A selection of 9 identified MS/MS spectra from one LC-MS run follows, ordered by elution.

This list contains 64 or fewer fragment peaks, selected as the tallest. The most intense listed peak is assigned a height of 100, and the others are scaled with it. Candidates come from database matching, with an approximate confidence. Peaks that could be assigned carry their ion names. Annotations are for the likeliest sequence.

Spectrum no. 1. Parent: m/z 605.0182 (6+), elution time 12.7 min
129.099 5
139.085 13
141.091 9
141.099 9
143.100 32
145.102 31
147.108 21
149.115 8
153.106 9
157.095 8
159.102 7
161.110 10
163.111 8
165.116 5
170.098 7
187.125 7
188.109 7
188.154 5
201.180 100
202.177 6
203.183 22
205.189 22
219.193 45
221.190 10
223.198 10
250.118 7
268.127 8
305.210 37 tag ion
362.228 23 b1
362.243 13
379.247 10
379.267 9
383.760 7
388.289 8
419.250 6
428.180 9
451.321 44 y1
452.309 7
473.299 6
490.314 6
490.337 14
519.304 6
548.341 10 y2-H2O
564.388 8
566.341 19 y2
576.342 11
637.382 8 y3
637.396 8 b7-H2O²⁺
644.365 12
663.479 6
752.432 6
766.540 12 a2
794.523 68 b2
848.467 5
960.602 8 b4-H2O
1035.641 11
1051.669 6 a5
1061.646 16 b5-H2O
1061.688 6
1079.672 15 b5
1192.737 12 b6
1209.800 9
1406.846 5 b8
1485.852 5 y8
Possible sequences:
1. (itraq8)-GK(itraq8)PSTLVDK(itraq8)DEGPGK(itraq8)FDADK(itraq8) (confidence 0.90)
PTMs: an iTRAQ 8-plex tag on the N-terminus, an iTRAQ 8-plex tag on K2, an iTRAQ 8-plex tag on K9, an iTRAQ 8-plex tag on K15 and an iTRAQ 8-plex tag on K20; Mass error: -2.7 ppm; Matched intensity: 33%; Cleavages seen: 9 of 19

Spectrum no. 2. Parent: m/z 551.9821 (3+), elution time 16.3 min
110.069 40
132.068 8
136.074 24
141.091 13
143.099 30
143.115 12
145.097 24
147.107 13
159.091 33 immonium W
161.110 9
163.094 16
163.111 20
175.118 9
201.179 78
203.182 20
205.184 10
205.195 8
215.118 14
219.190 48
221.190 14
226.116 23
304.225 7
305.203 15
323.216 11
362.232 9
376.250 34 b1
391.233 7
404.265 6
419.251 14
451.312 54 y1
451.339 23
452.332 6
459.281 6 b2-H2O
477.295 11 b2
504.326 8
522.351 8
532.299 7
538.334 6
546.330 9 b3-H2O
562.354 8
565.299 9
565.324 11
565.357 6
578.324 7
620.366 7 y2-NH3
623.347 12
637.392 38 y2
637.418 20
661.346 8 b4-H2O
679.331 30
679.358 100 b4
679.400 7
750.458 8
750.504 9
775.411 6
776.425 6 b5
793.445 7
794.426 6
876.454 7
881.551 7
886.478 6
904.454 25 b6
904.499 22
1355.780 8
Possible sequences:
1. (itraq8)-ATSDPQIWK(itraq8) (confidence 0.99)
PTMs: an iTRAQ 8-plex tag on the N-terminus and an iTRAQ 8-plex tag on K9; Mass error: -6.2 ppm; Matched intensity: 31%; Cleavages seen: 7 of 8

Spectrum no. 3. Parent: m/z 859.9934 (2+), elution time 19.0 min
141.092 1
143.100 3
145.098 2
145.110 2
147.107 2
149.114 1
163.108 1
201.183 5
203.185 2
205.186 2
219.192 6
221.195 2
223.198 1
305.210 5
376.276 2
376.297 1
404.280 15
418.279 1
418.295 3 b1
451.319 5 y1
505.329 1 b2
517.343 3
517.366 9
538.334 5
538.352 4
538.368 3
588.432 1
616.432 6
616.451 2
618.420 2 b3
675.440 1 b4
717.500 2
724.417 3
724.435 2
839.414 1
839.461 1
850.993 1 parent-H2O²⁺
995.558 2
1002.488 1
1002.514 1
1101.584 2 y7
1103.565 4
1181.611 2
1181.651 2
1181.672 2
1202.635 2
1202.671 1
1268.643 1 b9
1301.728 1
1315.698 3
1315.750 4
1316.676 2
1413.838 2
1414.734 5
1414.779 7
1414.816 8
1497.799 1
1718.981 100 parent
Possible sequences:
1. (itraq8)-LSIGYTEAEK(itraq8) (confidence 0.90)
PTMs: an iTRAQ 8-plex tag on the N-terminus and an iTRAQ 8-plex tag on K10; Mass error: +0.6 ppm; Matched intensity: 45%; Cleavages seen: 5 of 9

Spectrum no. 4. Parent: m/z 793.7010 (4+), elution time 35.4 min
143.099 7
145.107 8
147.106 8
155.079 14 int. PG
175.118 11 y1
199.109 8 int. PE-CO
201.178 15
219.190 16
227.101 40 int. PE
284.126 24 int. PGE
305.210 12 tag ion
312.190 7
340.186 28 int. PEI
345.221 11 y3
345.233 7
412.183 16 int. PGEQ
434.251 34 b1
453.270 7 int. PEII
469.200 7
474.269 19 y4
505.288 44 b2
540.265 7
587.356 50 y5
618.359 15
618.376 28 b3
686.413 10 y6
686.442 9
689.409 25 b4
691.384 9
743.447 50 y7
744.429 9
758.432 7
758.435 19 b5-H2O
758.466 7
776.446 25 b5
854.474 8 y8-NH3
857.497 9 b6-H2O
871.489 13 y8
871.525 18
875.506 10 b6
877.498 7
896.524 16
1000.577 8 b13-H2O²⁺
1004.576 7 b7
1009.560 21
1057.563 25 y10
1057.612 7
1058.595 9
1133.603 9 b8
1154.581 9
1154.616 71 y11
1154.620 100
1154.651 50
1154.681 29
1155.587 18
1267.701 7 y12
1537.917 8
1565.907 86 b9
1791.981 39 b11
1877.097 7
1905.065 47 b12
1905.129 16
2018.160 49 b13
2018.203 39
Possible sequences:
1. (itraq8)-EALASVEEK(itraq8)PEIIPGEQGVIEVAR (confidence 0.99)
PTMs: an iTRAQ 8-plex tag on the N-terminus and an iTRAQ 8-plex tag on K9; Mass error: +3.2 ppm; Matched intensity: 64%; Cleavages seen: 20 of 23

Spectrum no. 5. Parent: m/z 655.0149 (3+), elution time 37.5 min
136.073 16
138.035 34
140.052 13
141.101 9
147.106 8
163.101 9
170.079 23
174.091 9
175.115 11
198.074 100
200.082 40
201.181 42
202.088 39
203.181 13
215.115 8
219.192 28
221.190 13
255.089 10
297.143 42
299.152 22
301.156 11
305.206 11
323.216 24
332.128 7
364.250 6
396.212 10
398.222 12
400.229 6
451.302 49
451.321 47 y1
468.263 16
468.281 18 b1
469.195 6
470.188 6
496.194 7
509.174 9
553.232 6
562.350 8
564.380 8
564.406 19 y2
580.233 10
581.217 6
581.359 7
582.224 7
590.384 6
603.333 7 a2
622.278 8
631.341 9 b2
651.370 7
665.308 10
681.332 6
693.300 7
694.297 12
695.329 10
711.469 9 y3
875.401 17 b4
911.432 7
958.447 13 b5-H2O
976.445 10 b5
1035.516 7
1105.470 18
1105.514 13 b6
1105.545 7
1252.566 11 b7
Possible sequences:
1. (itraq8)-YYEDTEFFIK(itraq8) (confidence 0.99)
PTMs: an iTRAQ 8-plex tag on the N-terminus and an iTRAQ 8-plex tag on K10; Mass error: -0.4 ppm; Matched intensity: 17%; Cleavages seen: 8 of 9

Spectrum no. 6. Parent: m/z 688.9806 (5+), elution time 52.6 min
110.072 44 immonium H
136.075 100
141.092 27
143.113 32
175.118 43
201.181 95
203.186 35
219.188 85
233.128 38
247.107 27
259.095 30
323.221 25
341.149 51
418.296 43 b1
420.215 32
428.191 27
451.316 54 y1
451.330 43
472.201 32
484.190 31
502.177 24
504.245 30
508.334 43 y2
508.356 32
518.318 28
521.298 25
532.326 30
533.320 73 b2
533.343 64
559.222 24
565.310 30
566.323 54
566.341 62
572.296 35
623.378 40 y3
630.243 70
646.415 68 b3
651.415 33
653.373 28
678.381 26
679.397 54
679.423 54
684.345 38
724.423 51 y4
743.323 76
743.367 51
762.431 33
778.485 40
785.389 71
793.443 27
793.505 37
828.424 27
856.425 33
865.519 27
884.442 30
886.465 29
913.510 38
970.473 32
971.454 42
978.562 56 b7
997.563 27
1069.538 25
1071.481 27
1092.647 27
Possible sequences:
1. (itraq8)-LDLFAGGIVPLHSHPDASEMLLVTDGK(itraq8) (confidence 0.90)
PTMs: an iTRAQ 8-plex tag on the N-terminus and an iTRAQ 8-plex tag on K27; Mass error: +0.9 ppm; Matched intensity: 18%; Cleavages seen: 8 of 26

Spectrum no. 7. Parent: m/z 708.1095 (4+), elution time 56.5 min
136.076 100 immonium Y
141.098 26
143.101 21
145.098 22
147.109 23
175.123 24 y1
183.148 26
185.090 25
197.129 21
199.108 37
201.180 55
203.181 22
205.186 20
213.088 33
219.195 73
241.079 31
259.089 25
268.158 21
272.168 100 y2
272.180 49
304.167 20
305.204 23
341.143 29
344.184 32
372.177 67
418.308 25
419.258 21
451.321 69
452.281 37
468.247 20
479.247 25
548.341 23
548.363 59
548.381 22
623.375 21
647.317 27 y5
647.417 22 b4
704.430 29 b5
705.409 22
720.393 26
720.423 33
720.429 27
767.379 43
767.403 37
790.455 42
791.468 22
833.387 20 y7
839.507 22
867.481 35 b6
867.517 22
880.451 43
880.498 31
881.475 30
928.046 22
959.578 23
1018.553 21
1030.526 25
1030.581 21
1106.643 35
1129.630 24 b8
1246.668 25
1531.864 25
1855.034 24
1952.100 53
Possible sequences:
1. (itraq8)-IAASGYYVVVPDFFYGEPYDPR (confidence 0.90)
PTMs: an iTRAQ 8-plex tag on the N-terminus; Mass error: +3.0 ppm; Matched intensity: 18%; Cleavages seen: 8 of 21

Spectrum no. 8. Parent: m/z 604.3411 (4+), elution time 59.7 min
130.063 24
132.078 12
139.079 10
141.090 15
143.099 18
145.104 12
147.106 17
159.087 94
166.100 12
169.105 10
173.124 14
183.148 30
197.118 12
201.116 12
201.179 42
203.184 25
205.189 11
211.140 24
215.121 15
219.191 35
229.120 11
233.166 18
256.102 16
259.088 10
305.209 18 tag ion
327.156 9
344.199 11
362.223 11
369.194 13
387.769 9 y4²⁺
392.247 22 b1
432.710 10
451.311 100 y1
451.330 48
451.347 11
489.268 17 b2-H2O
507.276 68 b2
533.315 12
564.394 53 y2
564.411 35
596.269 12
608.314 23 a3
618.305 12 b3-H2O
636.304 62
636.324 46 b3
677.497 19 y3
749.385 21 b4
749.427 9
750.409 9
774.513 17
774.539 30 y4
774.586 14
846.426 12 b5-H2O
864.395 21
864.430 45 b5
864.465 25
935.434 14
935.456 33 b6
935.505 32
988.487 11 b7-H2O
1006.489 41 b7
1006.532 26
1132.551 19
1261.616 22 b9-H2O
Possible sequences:
1. (itraq8)-SDELDAAWSLFTPLLK(itraq8) (confidence 0.99)
PTMs: an iTRAQ 8-plex tag on the N-terminus and an iTRAQ 8-plex tag on K16; Mass error: -0.1 ppm; Matched intensity: 40%; Cleavages seen: 11 of 15

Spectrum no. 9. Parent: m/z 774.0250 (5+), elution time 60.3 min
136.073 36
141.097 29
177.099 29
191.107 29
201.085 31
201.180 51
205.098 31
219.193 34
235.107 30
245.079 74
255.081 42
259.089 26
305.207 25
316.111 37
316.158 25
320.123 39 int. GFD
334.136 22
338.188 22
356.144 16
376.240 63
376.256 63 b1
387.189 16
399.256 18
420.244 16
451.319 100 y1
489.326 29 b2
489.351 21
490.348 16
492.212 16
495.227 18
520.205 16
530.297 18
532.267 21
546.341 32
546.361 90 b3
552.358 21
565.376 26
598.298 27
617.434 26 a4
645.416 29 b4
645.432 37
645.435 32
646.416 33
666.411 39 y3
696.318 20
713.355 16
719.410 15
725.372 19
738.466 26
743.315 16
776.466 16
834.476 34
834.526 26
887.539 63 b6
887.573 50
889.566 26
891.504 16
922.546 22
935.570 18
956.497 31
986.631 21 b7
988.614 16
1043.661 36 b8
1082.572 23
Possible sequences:
1. (itraq8)-AIGVELVGFDEAIATADFISLHM(ox)PLTPATNK(itraq8) (confidence 0.90)
PTMs: an iTRAQ 8-plex tag on the N-terminus, oxidation on M23 and an iTRAQ 8-plex tag on K31; Mass error: +2.3 ppm; Matched intensity: 27%; Cleavages seen: 9 of 30

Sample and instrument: The sample comes from Arachis hypogaea. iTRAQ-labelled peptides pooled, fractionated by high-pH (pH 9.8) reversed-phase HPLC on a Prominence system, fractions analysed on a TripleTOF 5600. Experimental condition: run type: fraction series; material: shell; extract: high-pH reversed-phase peptide fraction; itraq channels: mixed treatment conditions. Digestion was done with trypsin. Data acquired on TripleTOF 5600.